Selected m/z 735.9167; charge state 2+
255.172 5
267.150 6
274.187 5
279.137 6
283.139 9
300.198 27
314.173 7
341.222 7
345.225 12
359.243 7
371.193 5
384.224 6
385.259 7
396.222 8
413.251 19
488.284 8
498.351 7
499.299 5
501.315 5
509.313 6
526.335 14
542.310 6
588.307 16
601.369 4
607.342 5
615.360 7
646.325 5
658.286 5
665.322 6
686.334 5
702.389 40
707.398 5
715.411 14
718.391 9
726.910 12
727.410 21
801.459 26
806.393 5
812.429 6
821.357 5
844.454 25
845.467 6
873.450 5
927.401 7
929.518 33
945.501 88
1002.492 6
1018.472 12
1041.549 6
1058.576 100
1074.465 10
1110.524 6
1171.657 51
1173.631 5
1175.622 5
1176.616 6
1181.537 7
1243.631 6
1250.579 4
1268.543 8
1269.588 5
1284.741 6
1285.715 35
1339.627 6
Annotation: 283.139 is b3-NH3; 314.173 is internal IEA; 359.243 is y3; 385.259 is a4; 396.222 is b4-NH3; 413.251 is b4; 488.284 is y4; 509.313 is b5-NH3; 526.335 is b5; 601.369 is y5; 715.411 is y6; 726.910 is p-H2O++; 727.410 is p-NH3++; 844.454 is y7; 945.501 is y8; 1058.576 is y9; 1285.715 is y11
Proposed peptides:
1. GKNLLTENIEALR (0.99)
Elemental formula: C63H111N19O21
Share of listed intensity explained: 46%
Bonds covered: 8 of 12
Protein: ATP-dependent zinc metalloprotease FtsH (ftsH, Q1D491)
Protein positions: 561-573
Protein's organism: Myxococcus xanthus
Precursor neutral mass: 1469.819 Da
Residues the ladder does not order: G1-K2, N3-L4, A11-R13

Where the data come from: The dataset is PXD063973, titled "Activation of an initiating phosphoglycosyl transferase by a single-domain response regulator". The sample is from Myxococcus xanthus DK 1622. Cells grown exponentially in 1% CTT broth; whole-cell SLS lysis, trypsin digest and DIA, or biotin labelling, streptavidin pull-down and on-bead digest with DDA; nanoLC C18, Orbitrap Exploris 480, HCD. Sample conditions: strain: DK1622 background; material: cells. Digestion protease: trypsin. Acquisition: HCD on Orbitrap Exploris 480.